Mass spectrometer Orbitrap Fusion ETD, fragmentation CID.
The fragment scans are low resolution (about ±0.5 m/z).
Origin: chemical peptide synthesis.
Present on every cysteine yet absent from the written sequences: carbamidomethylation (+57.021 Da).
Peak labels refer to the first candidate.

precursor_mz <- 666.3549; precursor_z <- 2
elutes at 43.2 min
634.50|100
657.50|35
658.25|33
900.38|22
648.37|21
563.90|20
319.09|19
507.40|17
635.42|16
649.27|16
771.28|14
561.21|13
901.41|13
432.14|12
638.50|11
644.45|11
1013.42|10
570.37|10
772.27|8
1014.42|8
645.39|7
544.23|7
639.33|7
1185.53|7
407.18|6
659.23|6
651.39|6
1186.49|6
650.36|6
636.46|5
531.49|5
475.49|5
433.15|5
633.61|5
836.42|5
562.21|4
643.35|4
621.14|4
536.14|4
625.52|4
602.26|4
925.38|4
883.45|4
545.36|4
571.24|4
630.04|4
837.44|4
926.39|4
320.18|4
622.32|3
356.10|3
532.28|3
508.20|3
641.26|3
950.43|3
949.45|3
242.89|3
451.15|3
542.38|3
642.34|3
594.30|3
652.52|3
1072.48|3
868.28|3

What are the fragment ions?
m/z 407.18: y3 +M[Oxidation]IK
m/z 544.23: y4 +H
m/z 658.25: y5 +N
m/z 900.38: y7 +EL
m/z 1013.42: y8 +I
m/z 507.40: y8++
m/z 563.90: y9++ +I
m/z 319.09: b2 +[Acetyl]-YI
m/z 432.14: b3 +I
m/z 561.21: b4 +E
m/z 925.38: b7 +LNH
m/z 1072.48: b8 +M[Oxidation]
m/z 1185.53: b9 +I
m/z 641.26: y5-NH3
m/z 883.45: y7-NH3
m/z 771.28: y6 or b6-NH3
m/z 657.50: prec-H2O++
m/z 433.15: b3 M+1
m/z 562.21: b4 M+1
m/z 659.23: y5 M+1
m/z 901.41: y7 M+1
m/z 1014.42: y8 M+1
m/z 1186.49: b9 M+1

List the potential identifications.
[Acetyl]-YIIELNHM[Oxidation]IK (confidence 0.85); or something else (confidence 0.15)

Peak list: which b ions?
b2, b3, b4, b7, b8 and b9.

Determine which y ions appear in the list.
y3, y4, y5, y7, y8 and y9.

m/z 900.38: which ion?
The peak at m/z 900.38 belongs to y7, i.e. the last 7 residues (ELNHMIK), charge 1+.